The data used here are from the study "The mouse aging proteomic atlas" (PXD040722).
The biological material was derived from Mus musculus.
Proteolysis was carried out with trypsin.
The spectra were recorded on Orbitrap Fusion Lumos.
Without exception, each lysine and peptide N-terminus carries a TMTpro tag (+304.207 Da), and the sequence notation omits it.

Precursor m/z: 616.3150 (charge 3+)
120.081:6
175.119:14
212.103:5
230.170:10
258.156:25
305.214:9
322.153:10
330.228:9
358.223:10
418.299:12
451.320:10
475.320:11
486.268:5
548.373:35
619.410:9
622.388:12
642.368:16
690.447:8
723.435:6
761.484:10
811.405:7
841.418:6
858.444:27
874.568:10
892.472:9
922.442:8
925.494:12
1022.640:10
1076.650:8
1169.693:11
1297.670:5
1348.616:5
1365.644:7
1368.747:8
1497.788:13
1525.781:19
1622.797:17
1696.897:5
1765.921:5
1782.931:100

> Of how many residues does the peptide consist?
It contains 13 residues.

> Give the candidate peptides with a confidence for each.
LGFTSDTDRVEM(+15.99)R (99%)

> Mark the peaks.
858.444 -> y7-CH4SO | 258.156 -> y2-CH4SO | 1525.781 -> b11 | 642.368 -> y5-CH4SO | 175.119 -> y1 | 1497.788 -> a11 | 418.299 -> b1 | 925.494 -> b6 | 622.388 -> b3 | 475.320 -> b2 | 322.153 -> y2 | 305.214 -> tag ion | 922.442 -> y7 | 1365.644 -> y12-CH4SO | 723.435 -> b4 | 120.081 -> Imm-F | 1297.670 -> b9 | 486.268 -> y4-CH4SO

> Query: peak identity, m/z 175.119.
m/z 175.119 is assigned as y1, that is, the last residue (R), charge 1+.